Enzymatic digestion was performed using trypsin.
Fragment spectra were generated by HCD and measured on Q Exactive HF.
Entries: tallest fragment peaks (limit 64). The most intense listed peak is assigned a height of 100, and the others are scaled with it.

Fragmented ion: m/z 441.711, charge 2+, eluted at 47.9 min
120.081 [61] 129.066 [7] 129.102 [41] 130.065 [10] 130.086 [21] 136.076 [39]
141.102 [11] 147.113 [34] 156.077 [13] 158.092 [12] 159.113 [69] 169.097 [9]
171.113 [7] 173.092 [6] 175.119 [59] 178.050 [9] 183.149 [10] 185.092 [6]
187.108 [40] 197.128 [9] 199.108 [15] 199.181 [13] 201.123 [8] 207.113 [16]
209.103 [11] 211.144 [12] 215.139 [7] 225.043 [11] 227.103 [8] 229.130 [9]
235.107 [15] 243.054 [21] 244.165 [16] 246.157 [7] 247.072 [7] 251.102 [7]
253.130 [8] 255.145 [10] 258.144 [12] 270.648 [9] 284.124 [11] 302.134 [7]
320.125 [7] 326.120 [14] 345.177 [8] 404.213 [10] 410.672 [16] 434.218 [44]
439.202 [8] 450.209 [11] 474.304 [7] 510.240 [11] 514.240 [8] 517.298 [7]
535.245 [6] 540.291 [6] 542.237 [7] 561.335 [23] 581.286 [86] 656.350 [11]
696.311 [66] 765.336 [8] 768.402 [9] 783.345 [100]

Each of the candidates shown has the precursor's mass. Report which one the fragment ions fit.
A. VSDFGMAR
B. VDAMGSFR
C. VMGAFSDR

A; VSDFGMAR. Match counts for b and y ions: 8 for A, 2 for B and 2 for C.

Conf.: secure
Peak annotations: 175.119 = y1 | 246.157 = y2 | 434.218 = y4 | 581.286 = y5 | 696.311 = y6 | 783.345 = y7 | 187.108 = b2 | 302.134 = b3 | 158.092 = y1-NH3 | 229.130 = y2-NH3 | 765.336 = y7-H2O | 169.097 = b2-H2O | 284.124 = b3-H2O | 159.113 = a2 | 320.125 = int. DFG | 120.081 = imm(F)